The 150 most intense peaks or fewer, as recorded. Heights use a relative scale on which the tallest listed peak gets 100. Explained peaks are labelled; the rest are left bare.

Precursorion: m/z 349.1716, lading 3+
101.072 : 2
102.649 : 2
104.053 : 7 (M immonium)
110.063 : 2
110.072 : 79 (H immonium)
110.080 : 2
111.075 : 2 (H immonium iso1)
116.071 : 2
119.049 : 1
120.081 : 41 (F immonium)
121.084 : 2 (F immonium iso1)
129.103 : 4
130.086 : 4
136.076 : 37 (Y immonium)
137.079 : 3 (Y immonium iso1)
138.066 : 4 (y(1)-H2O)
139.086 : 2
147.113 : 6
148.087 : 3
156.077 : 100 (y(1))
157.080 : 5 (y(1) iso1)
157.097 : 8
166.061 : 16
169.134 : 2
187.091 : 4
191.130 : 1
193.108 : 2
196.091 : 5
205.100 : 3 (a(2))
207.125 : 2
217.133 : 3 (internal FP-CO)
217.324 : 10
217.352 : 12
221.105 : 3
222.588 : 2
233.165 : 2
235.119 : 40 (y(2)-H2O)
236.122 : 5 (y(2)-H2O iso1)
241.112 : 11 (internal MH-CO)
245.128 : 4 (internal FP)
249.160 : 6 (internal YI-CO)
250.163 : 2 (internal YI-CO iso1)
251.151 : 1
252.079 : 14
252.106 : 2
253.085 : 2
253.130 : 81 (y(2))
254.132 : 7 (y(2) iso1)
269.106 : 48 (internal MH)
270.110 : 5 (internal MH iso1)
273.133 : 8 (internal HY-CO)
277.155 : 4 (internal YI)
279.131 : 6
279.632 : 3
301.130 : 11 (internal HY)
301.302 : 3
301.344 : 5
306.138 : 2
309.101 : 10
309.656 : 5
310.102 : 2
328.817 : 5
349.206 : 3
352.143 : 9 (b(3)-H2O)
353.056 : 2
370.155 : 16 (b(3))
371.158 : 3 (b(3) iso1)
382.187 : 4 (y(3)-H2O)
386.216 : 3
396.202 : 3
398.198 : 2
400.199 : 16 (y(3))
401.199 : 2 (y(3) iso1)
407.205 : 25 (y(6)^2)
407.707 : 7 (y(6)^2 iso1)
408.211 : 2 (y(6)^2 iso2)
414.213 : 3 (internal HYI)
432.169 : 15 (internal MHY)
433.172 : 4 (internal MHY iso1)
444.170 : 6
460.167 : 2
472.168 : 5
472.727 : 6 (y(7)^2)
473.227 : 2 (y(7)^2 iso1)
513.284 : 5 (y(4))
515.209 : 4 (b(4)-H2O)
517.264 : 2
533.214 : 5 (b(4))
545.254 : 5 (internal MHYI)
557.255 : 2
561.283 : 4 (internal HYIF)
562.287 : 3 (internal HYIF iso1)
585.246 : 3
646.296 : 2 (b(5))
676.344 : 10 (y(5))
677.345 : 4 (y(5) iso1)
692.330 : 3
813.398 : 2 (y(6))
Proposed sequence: TMHYIFPH (fairly high)
Modifications: none
Monoisotopic mass: 1044.4851 Da
Precursor mass error: +7.5 ppm
Share of listed intensity explained: 78%
Backbone bonds with an ion: 7 of 7
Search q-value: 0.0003
From protein: Protein piccolo (Pclo, Q9QYX7)
Residues: 4415-4422
Organism: Mus musculus
Termini: one end was not made by the enzyme
Stretches of unproven order: none

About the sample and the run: The sample was prepared from Mus musculus. Experimental condition: strain: C57BL/10J; extract: SDS lysate, MED FASP LysC and trypsin digest. The protease used was trypsin. Instrument and fragmentation method: Q Exactive HF, HCD.